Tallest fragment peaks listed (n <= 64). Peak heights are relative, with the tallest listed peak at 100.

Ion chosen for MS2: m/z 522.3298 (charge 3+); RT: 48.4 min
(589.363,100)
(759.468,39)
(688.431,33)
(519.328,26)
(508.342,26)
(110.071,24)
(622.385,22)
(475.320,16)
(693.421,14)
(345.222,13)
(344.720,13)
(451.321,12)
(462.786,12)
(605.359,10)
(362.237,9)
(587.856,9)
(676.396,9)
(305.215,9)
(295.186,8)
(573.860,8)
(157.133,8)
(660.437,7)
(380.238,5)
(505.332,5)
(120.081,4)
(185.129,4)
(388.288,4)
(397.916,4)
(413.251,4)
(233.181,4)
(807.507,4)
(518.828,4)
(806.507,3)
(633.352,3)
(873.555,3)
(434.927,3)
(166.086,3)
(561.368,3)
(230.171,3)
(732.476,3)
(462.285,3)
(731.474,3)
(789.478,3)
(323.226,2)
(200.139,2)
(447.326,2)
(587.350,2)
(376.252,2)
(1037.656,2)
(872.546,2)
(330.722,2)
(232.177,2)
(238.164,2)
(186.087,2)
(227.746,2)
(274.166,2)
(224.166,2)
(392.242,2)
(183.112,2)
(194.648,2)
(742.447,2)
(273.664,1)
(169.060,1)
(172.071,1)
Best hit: (+304.21)-GINVALANGK(+304.21)
Estimated confidence: 0.90
Competing matches: nothing close
PTMs: a TMTpro tag on the N-terminus and a TMTpro tag on K10
Calculated mass: 1563.9594 Da
Share of listed intensity explained: 63%
Bonds covered: 9 of 9
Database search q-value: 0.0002
Species: Homo sapiens
Peak labels:
(589.363,100) [b3]
(759.468,39) [b5]
(688.431,33) [b4]
(519.328,26) [unassigned]
(508.342,26) [y2]
(110.071,24) [unassigned]
(622.385,22) [y3]
(475.320,16) [b2]
(693.421,14) [y4]
(345.222,13) [unassigned]
(344.720,13) [unassigned]
(451.321,12) [y1]
(462.786,12) [unassigned]
(605.359,10) [y3-NH3]
(362.237,9) [b1]
(587.856,9) [unassigned]
(676.396,9) [y4-NH3]
(305.215,9) [cleaved tag]
(295.186,8) [unassigned]
(573.860,8) [unassigned]
(157.133,8) [internal AL-CO]
(660.437,7) [a4]
(380.238,5) [unassigned]
(505.332,5) [unassigned]
(120.081,4) [unassigned]
(185.129,4) [internal AL]
(388.288,4) [unassigned]
(397.916,4) [unassigned]
(413.251,4) [unassigned]
(233.181,4) [unassigned]
(807.507,4) [unassigned]
(518.828,4) [unassigned]
(806.507,3) [y5]
(633.352,3) [unassigned]
(873.555,3) [unassigned]
(434.927,3) [unassigned]
(166.086,3) [unassigned]
(561.368,3) [a3]
(230.171,3) [unassigned]
(732.476,3) [unassigned]
(462.285,3) [unassigned]
(731.474,3) [a5]
(789.478,3) [y5-NH3]
(323.226,2) [unassigned]
(200.139,2) [unassigned]
(447.326,2) [a2]
(587.350,2) [unassigned]
(376.252,2) [unassigned]
(1037.656,2) [unassigned]
(872.546,2) [b6]
(330.722,2) [unassigned]
(232.177,2) [unassigned]
(238.164,2) [unassigned]
(186.087,2) [internal AN]
(227.746,2) [unassigned]
(274.166,2) [unassigned]
(224.166,2) [unassigned]
(392.242,2) [unassigned]
(183.112,2) [unassigned]
(194.648,2) [unassigned]
(742.447,2) [b5-NH3]
(273.664,1) [unassigned]
(169.060,1) [unassigned]
(172.071,1) [internal NG]

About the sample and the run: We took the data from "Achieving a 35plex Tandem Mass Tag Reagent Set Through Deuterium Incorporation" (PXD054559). Taxon: Homo sapiens. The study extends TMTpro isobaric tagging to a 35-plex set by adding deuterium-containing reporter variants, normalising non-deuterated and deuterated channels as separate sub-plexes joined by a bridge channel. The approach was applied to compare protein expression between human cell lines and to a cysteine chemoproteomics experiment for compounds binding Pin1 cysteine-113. Experimental condition: material: cells. The proteins underwent trypsin digestion. Fragment ions were generated by HCD.